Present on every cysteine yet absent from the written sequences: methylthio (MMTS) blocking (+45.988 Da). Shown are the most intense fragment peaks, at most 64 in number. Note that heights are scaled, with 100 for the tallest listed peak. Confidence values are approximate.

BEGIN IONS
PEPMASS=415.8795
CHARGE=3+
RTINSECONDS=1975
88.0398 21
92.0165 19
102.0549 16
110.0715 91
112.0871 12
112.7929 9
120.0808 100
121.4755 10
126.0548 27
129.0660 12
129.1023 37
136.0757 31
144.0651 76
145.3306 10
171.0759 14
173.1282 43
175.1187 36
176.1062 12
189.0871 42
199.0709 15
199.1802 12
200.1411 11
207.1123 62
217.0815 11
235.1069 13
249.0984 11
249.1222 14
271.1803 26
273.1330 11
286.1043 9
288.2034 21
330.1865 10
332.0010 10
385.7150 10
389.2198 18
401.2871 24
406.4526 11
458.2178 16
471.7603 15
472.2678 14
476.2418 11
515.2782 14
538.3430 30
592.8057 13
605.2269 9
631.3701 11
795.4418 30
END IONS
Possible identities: {"DTSFEQHILR": "very strong"}
Molecular formula: C54H84N16O18
Monoisotopic mass: 1244.6149 Da
Matched intensity: 56%
Source protein: Fatty acid synthase (LOC113465291, A0A3Q0J0F2)
Taxon: Diaphorina citri
Precursor neutral mass: 1244.617 Da
Stretches of unproven order: D1-T2, E5-Q6
Interpreted peaks:
  175.1187 y1
  288.2034 y2
  401.2871 y3
  538.3430 y4
  795.4418 y6
  471.7603 y7^2
  515.2782 y8^2
  217.0815 b2
  271.1803 y2-NH3
  389.2198 y6-H2O^2
  199.0709 b2-H2O
  286.1043 b3-H2O
  88.0398 a1
  189.0871 a2
  207.1123 internal-SF-CO
  235.1069 internal-SF
  102.0549 imm(E)
  110.0715 imm(H)
  112.0871 imm(R-NH3)
  120.0808 imm(F)

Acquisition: Source species: Diaphorina citri. Proteins were cut into peptides with trypsin. Mass spectrometer used: Q Exactive.